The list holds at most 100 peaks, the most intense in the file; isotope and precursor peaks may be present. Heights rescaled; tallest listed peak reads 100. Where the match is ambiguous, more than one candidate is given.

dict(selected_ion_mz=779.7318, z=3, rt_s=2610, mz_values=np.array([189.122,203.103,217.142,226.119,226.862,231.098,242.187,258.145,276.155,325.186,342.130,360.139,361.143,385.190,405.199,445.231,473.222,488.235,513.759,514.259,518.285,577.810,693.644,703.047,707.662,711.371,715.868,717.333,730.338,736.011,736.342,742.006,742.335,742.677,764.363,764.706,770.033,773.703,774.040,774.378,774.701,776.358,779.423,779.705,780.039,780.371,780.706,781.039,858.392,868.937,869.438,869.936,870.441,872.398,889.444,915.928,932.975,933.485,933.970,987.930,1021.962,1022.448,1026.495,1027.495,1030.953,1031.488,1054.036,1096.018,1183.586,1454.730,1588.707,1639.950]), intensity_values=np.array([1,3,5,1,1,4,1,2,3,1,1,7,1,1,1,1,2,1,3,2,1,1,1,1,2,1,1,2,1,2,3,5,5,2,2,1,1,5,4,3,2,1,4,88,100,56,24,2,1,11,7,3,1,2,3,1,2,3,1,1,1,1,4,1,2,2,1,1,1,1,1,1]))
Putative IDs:
  TEELKPQVEEKHLEELEEK - high
Modifications: none
Monoisotopic mass: 2336.1747 Da
Mass error: -0.5 ppm
Explained intensity: 19%
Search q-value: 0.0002
Protein: Ras GTPase-activating protein-binding protein 2 (G3bp2, P97379)
Precursor neutral mass: 2336.174 Da
Fragment matches:
m/z 203.103: y3++
m/z 226.119: int PQ
m/z 231.098: b2+
m/z 242.187: int LK
m/z 258.145: y2-H2O+
m/z 276.155: y2+
m/z 325.186: int PQV
m/z 342.130: b3-H2O+
m/z 360.139: b3+
m/z 361.143: b3+ isotope
m/z 405.199: y3+
m/z 445.231: y7++
m/z 473.222: b4+
m/z 513.759: y8++
m/z 514.259: y8++ isotope
m/z 518.285: y4+
m/z 577.810: y9++
m/z 711.371: int PQVEEK
m/z 715.868: b12-H2O++
m/z 776.358: y6+
m/z 868.937: y14++
m/z 869.438: y14++ isotope
m/z 869.936: y14++ 2nd isotope
m/z 870.441: y14++ 3rd isotope
m/z 889.444: y7+
m/z 932.975: y15++
m/z 933.485: y15++ isotope
m/z 1026.495: y8+
m/z 1027.495: y8+ isotope
m/z 1054.036: y17++
m/z 1183.586: b10+

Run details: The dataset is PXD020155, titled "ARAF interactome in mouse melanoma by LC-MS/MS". Origin (species): Mus musculus. Enzymatic digestion was performed using trypsin. Recorded with HCD fragmentation (instrument: Q Exactive HF-X).